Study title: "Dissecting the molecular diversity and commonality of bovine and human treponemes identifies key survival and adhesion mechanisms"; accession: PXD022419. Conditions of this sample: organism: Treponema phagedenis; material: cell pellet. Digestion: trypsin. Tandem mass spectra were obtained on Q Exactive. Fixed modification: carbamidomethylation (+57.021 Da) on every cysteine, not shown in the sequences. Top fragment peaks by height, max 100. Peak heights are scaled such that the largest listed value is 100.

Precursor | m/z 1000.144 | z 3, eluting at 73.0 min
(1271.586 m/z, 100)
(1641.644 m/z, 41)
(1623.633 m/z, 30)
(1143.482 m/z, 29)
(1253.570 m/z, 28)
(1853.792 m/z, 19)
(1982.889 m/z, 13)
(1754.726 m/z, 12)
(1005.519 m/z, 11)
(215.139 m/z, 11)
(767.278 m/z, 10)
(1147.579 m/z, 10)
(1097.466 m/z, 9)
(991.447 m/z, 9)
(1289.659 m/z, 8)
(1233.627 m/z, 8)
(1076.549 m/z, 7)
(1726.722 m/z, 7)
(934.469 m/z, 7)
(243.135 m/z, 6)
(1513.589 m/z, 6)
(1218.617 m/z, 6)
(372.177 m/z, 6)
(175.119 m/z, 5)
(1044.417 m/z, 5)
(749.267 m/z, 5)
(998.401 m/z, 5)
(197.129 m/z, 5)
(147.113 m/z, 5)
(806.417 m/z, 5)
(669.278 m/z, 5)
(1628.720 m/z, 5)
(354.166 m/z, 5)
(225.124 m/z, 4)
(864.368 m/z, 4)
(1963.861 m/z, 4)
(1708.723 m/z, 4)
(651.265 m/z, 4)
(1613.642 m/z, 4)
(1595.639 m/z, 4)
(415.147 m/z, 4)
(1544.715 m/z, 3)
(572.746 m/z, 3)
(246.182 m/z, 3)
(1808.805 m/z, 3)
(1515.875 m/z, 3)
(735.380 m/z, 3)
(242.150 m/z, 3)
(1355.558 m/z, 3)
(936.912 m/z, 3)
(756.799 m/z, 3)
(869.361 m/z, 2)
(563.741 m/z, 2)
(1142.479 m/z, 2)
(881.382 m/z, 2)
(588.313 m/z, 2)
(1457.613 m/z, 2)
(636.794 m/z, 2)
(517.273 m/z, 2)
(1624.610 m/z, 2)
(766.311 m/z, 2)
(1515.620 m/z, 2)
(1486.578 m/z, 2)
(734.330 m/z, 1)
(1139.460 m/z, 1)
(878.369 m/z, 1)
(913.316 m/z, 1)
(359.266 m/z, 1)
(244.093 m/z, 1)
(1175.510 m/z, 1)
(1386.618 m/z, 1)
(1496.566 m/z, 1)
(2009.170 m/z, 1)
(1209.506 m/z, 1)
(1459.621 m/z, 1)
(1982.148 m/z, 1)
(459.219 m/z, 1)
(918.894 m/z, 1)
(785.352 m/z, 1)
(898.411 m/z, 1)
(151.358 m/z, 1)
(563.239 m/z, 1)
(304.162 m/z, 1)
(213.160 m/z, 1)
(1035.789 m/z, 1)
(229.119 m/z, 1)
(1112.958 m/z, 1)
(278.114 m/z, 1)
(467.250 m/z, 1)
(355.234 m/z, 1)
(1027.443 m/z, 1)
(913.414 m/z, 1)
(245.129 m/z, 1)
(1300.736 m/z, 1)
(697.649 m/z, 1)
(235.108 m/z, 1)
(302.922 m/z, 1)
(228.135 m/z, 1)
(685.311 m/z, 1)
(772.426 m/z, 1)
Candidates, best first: {"GHFSYAATQNMTTEGIAAAAAQAFANVER": 0.90}
Formula: C129H196N38O43S
Calculated monoisotopic mass: 2997.4039 Da
Matched intensity: 12%
Cleavages seen: 13 of 28
Source protein: TldD/PmbA family protein (FUT82_12645, A0A0B7GX77)
Protein positions: 60-88
Observed mass: 2997.410 Da
Residues whose order the peaks leave open: G1-A7, T8-I16, N26-V27
Fragment annotation:
m/z 1005.519: y9
m/z 1147.579: y11
m/z 1289.659: y13
m/z 1076.549: y10
m/z 934.469: y8
m/z 1218.617: y12
m/z 175.119: y1
m/z 806.417: y7
m/z 735.380: y6
m/z 588.313: y5
m/z 517.273: y4
m/z 734.330: b7
m/z 304.162: y2